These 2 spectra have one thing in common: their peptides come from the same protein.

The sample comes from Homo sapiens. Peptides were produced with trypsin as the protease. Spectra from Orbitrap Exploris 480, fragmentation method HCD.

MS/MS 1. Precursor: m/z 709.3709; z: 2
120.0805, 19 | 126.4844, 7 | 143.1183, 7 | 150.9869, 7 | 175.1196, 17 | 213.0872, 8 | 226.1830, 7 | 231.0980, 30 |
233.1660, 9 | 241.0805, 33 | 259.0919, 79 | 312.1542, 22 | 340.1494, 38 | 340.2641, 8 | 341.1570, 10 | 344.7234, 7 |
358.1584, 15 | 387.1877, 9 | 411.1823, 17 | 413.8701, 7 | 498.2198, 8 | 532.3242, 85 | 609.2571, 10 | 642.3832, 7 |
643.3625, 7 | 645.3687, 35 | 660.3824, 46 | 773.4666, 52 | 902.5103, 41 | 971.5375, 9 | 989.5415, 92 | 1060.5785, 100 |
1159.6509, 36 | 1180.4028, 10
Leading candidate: EEVASEIQPFLR, confident, 99%
Annotation: 1060.5785 -> y9; 989.5415 -> y8; 532.3242 -> y4; 259.0919 -> b2; 773.4666 -> y6; 660.3824 -> y5; 902.5103 -> y7; 340.1494 -> b3-H2O; 1159.6509 -> y10; 241.0805 -> b2-H2O; 231.0980 -> a2; 120.0805 -> imm F; 175.1196 -> y1; 358.1584 -> b3; 971.5375 -> y8-H2O; 387.1877 -> int EVAS; 498.2198 -> b5-H2O; 643.3625 -> y5-NH3

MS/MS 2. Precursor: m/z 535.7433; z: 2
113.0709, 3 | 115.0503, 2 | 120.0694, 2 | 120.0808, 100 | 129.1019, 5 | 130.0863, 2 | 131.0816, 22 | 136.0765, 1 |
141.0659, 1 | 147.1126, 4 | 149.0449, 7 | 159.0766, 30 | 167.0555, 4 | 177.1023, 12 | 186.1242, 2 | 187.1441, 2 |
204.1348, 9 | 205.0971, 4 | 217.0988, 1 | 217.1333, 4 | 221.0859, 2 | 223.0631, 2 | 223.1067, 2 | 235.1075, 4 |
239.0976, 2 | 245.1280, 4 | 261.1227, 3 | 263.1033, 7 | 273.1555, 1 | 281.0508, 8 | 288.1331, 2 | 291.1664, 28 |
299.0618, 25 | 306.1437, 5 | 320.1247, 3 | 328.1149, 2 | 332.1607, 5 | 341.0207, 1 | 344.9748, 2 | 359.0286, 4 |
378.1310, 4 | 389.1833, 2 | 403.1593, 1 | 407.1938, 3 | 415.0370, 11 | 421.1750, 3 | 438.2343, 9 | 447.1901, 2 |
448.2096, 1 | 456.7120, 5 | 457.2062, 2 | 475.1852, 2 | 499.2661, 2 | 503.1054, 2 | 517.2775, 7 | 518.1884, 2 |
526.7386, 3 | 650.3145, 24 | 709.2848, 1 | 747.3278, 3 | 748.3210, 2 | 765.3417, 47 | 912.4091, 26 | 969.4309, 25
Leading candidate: TGFDDPFSGK, confident, 99%
Annotation: 120.0808 -> imm F; 765.3417 -> y7; 159.0766 -> b2; 291.1664 -> y3; 912.4091 -> y8; 969.4309 -> y9; 650.3145 -> y6; 131.0816 -> a2; 177.1023 -> int GF-CO; 438.2343 -> y4; 204.1348 -> y2; 517.2775 -> y5-H2O; 263.1033 -> int FD; 129.1019 -> y1-H2O; 306.1437 -> b3; 332.1607 -> int PFS; 456.7120 -> y8²⁺; 378.1310 -> int FDD; 235.1075 -> int FS; 217.1333 -> int PF-CO; 147.1126 -> y1; 205.0971 -> int GF; 245.1280 -> int PF; 421.1750 -> b4; 320.1247 -> int GFD; 526.7386 -> precursor-H2O²⁺; 747.3278 -> y7-H2O; 518.1884 -> b5-H2O; 447.1901 -> int DPFS; 288.1331 -> b3-H2O; 328.1149 -> int DDP; 475.1852 -> int FDDP; 389.1833 -> int PFSG; 186.1242 -> y2-H2O; 748.3210 -> y7-NH3; 130.0863 -> y1-NH3; 141.0659 -> b2-H2O; 273.1555 -> y3-H2O; 217.0988 -> int FS-H2O; 403.1593 -> b4-H2O

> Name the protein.
Desmoplakin (DSP, P15924).